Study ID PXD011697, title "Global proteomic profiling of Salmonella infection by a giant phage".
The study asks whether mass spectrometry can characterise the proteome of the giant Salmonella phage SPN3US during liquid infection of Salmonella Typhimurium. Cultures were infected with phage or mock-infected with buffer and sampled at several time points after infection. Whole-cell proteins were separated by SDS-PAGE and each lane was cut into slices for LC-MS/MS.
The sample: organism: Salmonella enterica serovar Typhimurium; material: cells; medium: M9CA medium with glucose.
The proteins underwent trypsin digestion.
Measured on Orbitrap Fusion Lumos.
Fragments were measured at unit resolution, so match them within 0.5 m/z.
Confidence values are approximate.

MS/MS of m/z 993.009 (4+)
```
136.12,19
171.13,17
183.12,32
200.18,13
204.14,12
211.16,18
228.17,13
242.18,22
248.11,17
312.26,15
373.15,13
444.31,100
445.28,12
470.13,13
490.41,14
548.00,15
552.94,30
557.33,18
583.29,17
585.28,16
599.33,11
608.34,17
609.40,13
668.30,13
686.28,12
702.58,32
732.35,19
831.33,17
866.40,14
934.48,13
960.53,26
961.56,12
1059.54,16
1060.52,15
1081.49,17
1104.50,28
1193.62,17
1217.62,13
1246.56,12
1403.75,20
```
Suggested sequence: QVSGDESYLDAAPLAELHAPAGM(+15.99)ILPITTGDYVIPVTK
P(correct): 0.60
Could also be: none of these, 0.40
Assignments: 136.12 [Imm-Y] | 200.18 [a(2)] | 211.16 [b(2)-NH3] | 228.17 [b(2)] | 248.11 [y(2)] | 444.31 [y(4)] | 445.28 [y(4) isotope] | 470.13 [b(5)-NH3] | 490.41 [b(9)²⁺] | 557.33 [y(5)] | 583.29 [b(11)²⁺] | 686.28 [b(7)-NH3] | 702.58 [y(13)²⁺] | 866.40 [b(8)] | 934.48 [y(8)] | 1059.54 [b(21)-H2O²⁺] | 1193.62 [y(11)] | 1217.62 [y(23)-H2O²⁺] | 1403.75 [y(13)]